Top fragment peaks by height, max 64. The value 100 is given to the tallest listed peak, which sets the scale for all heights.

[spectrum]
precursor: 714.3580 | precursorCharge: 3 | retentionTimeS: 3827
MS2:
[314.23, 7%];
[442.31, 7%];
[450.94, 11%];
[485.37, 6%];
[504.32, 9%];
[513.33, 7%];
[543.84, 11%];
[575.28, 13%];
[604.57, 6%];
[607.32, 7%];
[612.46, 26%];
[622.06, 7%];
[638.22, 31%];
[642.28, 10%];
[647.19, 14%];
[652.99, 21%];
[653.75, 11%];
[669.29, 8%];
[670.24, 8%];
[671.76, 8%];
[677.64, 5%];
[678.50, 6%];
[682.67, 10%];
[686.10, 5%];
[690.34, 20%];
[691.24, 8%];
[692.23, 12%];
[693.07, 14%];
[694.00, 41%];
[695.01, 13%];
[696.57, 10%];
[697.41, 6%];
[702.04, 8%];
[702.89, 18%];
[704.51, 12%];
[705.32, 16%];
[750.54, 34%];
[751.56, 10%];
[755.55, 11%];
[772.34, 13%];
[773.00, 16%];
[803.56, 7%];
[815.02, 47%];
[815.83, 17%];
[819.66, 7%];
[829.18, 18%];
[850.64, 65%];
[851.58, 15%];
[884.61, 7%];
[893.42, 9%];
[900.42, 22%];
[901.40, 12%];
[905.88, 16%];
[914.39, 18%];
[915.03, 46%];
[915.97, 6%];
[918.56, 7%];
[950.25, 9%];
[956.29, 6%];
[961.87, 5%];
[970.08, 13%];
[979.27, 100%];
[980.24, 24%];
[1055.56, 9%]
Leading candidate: ALEQAELYHWPLDAEAER
Confidence: confident, 99%
Modified residues: none; Molecular formula: C96H141N25O31; Precursor mass error: +13.8 ppm; Cleavages seen: 13 of 17; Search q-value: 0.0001; Precursor neutral mass: 2140.052 Da; Stretches of unproven order: A1-L2, E15-R18
Ion assignments: {"b3": 314.23, "b4": 442.31, "a5": 485.37, "y4": 504.32, "b5": 513.33, "y9²⁺ or y13³⁺": 543.84, "y5": 575.28, "y10²⁺ or b10-H2O²⁺": 612.46, "b6": 642.28, "b11²⁺": 670.24, "y6": 690.34, "y6+i": 691.24, "y11²⁺": 694.00, "y12²⁺": 750.54, "b7": 755.55, "y7": 803.56, "y13²⁺": 815.02, "b14²⁺": 819.66, "y14²⁺": 850.64, "y8": 900.42, "y8+i": 901.40, "y15²⁺": 914.39, "b8": 918.56, "y16²⁺": 979.27, "b9": 1055.56}

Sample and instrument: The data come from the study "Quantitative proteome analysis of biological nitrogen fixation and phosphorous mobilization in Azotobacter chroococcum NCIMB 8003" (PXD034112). Cells washed in phosphate buffer, sonicated, proteins precipitated with 2D Clean-Up kit, resuspended in urea buffer; label-free LC-MS/MS on Orbitrap Fusion. The sample: organism: Azotobacter chroococcum; strain: NCIMB 8003; material: cells. Peptides were produced with trypsin as the protease. Fragmentation: CID; instrument: Orbitrap Fusion. The fragment scans are low resolution (about ±0.5 m/z).